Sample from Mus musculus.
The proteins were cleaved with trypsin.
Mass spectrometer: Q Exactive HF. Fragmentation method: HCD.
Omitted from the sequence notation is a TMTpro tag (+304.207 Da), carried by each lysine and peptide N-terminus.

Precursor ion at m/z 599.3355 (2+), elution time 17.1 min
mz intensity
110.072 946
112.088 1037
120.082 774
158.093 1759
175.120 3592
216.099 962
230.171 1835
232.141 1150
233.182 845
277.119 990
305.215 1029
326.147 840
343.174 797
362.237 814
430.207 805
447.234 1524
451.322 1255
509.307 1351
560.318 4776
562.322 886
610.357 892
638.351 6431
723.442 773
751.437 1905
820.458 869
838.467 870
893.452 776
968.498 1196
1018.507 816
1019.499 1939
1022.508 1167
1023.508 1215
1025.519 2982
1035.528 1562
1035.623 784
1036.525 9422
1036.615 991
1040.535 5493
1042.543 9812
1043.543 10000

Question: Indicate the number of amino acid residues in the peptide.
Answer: Length: 8 residues.

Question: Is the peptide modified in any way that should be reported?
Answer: No, nothing to report.

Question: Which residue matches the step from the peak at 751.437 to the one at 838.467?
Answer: The match is serine (S): gap 87.030, residue mass 87.032.

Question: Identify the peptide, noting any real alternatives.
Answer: GFEISQGR (0.99)

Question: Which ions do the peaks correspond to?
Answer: 638.351 b3, 560.318 y5, 175.120 y1, 751.437 b4, 158.093 y1-NH3, 447.234 y4, 509.307 b2, 232.141 y2, 112.088 immonium R-NH3, 305.215 tag ion, 610.357 a3, 838.467 b5, 820.458 b5-H2O, 362.237 b1, 430.207 y4-NH3, 343.174 y3-NH3, 120.082 immonium F, 723.442 a4

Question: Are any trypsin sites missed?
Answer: None present.

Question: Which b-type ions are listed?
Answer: b1, b2, b3, b4 and b5.

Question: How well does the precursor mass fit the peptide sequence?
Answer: We calculate m/z 599.3310, so the error is +7.5 ppm.

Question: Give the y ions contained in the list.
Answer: y1, y2, y4 and y5.